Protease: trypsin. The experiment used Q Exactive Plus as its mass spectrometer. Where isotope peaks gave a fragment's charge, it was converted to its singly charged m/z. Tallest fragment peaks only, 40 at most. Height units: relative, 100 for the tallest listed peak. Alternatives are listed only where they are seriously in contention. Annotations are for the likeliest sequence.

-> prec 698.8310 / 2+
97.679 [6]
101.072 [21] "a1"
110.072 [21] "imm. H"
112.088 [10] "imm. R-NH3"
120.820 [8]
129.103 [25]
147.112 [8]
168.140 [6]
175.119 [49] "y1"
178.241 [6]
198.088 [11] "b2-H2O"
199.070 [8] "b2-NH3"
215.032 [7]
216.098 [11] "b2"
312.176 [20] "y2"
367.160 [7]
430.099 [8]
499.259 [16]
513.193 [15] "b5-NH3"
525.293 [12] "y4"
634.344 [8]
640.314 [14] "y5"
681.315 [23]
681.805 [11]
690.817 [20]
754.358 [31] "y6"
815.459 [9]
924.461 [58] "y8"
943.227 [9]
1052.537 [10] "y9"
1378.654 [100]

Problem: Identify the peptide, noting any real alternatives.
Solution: {"QSEQGLNDNVHR": "confident, 99%"}